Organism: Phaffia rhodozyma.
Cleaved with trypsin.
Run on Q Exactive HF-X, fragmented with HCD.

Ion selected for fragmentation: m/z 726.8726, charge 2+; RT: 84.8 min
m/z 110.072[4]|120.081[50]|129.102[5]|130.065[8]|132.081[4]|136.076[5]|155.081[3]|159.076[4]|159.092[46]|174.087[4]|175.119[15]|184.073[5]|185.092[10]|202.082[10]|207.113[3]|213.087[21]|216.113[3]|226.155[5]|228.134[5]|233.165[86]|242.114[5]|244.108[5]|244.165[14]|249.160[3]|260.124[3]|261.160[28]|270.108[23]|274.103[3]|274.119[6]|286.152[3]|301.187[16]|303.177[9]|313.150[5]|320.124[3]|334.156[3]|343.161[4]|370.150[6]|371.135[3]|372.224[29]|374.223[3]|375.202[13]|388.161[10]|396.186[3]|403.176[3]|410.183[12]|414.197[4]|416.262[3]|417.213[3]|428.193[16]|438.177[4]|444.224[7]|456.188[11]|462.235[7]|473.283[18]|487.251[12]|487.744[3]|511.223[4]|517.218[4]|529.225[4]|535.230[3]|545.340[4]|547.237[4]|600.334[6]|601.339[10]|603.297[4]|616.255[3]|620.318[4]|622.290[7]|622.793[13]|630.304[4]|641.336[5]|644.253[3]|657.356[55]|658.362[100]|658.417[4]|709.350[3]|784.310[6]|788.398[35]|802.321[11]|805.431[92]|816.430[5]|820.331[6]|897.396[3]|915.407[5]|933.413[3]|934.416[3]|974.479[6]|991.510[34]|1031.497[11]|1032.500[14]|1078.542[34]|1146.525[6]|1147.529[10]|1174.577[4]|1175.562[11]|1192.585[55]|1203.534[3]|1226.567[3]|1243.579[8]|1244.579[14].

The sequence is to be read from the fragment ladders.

Taking the precursor at m/z 726.8726 with its charge of 2+, we get a neutral mass of 1451.731 Da.

y-ion series, C-terminus onward, starting at 19.018 (water plus a proton):
y1 175.119: +156.101 = R
y2 303.177: +128.058 = Q
y3 416.262: +113.085 = L/I
y4 473.283: +57.021 = G
y5 601.339: +128.056 = Q
y6 658.362: +57.023 = G
y7 805.431: +147.069 = F
y8 991.510: +186.079 = W
y9 1078.542: +87.032 = S
y10 1192.585: +114.043 = N
MH+ exceeds the last y ion by 260.15, corresponding to a gap (could be F + L/I, in either order)

b series read N-terminus first; origin at a proton (1.007):
b2 261.160: +260.153 = a gap (could be F + L/I, in either order)
b3 375.202: +114.042 = N
b4 462.235: +87.033 = S

These singly charged ions give only part of the sequence: <gap 260.153>NSWFGQGLQR. L = Leu or Ile.

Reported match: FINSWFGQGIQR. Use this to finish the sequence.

- FI: calculated 260.152, observed 260.153
Calculated mass 1451.731 Da; observed 1451.731 Da.

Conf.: 0.99
What each peak is: 658.362 = y6, 805.431 = y7, 233.165 = a2, 1192.585 = y10, 120.081 = imm(F), 159.092 = imm(W), 788.398 = y7-NH3, 991.510 = y8, 1078.542 = y9, 261.160 = b2, 473.283 = y4, 175.119 = y1, 375.202 = b3, 1175.562 = y10-NH3, 202.082 = internal NS, 601.339 = y5, 388.161 = internal NSW, 303.177 = y2, 444.224 = b4-H2O, 462.235 = b4, 370.150 = internal NSW-H2O, 974.479 = y8-NH3, 274.119 = internal SW, 184.073 = internal NS-H2O, 641.336 = y6-NH3, 228.134 = internal IN, 174.087 = internal NS-CO, 630.304 = b5-H2O, 1174.577 = y10-H2O, 286.152 = y2-NH3, 535.230 = internal NSWF, 416.262 = y3, 334.156 = internal WF, 487.744 = y8-NH3 2+